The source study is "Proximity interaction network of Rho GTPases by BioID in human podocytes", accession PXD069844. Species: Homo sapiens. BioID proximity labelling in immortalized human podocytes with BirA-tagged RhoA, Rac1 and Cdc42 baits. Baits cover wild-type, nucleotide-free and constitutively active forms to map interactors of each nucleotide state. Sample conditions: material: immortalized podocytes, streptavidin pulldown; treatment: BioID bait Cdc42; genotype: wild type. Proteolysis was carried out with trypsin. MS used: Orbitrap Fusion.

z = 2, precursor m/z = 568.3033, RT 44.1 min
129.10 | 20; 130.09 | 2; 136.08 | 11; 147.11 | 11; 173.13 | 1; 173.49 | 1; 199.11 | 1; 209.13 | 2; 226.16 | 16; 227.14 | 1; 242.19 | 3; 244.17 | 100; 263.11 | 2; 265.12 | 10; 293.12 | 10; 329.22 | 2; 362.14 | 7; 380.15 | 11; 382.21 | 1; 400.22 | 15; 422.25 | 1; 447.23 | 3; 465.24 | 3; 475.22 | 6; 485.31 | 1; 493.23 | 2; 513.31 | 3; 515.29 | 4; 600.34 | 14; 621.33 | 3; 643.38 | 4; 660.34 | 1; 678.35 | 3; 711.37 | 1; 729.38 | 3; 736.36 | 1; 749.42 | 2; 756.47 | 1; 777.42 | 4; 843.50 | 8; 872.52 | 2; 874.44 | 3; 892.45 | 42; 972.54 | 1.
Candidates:
#1 YESLKGVDPK (prob. 99%)
Modifications: none
Molecular formula: C51H82N12O17
Explained intensity: 89%
Backbone bonds with an ion: 9 of 9
Protein match: Large ribosomal subunit protein eL29 (RPL29, P47914)
Protein's organism: Homo sapiens
Neutral mass: 1134.592 Da
Order taken from the database: none
Fragment annotation:
129.10 | 20 [y1-H2O]; 130.09 | 2 [y1-NH3]; 136.08 | 11 [immonium Y]; 147.11 | 11 [y1]; 173.13 | 1 [?]; 173.49 | 1 [?]; 199.11 | 1 [?]; 209.13 | 2 [?]; 226.16 | 16 [y2-H2O]; 227.14 | 1 [y2-NH3]; 242.19 | 3 [internal LK]; 244.17 | 100 [y2]; 263.11 | 2 [?]; 265.12 | 10 [a2]; 293.12 | 10 [b2]; 329.22 | 2 [internal SLK]; 362.14 | 7 [b3-H2O]; 380.15 | 11 [b3]; 382.21 | 1 [?]; 400.22 | 15 [internal KGVD]; 422.25 | 1 [y8^2+]; 447.23 | 3 [?]; 465.24 | 3 [a4]; 475.22 | 6 [b4-H2O]; 485.31 | 1 [?]; 493.23 | 2 [b4]; 513.31 | 3 [?]; 515.29 | 4 [y5]; 600.34 | 14 [?]; 621.33 | 3 [b5]; 643.38 | 4 [y6]; 660.34 | 1 [b6-H2O]; 678.35 | 3 [b6]; 711.37 | 1 [?]; 729.38 | 3 [?]; 736.36 | 1 [?]; 749.42 | 2 [a7]; 756.47 | 1 [y7]; 777.42 | 4 [b7]; 843.50 | 8 [y8]; 872.52 | 2 [?]; 874.44 | 3 [b8-H2O]; 892.45 | 42 [b8]; 972.54 | 1 [y9].